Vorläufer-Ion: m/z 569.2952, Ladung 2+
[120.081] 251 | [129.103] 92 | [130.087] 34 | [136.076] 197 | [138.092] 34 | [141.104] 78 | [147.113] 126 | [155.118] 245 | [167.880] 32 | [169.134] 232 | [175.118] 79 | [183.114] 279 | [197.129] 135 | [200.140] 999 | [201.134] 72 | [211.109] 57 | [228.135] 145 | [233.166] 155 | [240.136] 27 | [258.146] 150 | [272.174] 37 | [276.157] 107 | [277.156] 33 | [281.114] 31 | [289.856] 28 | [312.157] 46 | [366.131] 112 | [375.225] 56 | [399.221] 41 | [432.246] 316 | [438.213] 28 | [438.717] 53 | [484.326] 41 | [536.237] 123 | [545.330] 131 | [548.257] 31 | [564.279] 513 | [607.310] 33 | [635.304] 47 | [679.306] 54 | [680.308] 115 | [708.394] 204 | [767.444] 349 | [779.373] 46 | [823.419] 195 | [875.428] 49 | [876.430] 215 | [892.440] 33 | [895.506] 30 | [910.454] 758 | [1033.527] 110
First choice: NLSDYLGVEK, 99%
Elemental formula: C50H80N12O18
Intensity explained: 51%
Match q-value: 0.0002
From protein: Lon protease (lon, P0C113)
Location: 584-593
Species: Brucella abortus
Neutral mass: 1136.576 Da
Residues whose order the peaks leave open: N1-L2
Annotation: y_1-H2O at 129.103, y_1-NH3 at 130.087, imm(Y) at 136.076, y_1 at 147.113, a_2 at 200.140, b_2-NH3 at 211.109, b_2 at 228.135, y_2-H2O at 258.146, y_2 at 276.157, YL internal at 277.156, SDY internal at 366.131, y_3 at 375.225, y_4 at 432.246, y_5 at 545.330, y_6 at 708.394, y_7 at 823.419, y_8-H2O at 892.440, y_8 at 910.454

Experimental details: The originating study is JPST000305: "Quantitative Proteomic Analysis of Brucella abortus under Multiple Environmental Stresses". Source species: Brucella abortus. Brucella abortus was exposed for 3 h to seven single stresses (serum, nutrient starvation, acid/heat/salt/osmotic, peroxide/nitric oxide, oxygen deficiency, iron limitation, polymyxin B) and a combined multi-stress, then compared with a control grown in tryptic soy broth. Label-free proteomics quantified the proteome changes, with two biological and two technical replicates per condition. Sample conditions: strain: 104-M; material: cells. The sample was digested using trypsin. Instrument of acquisition: Q Exactive.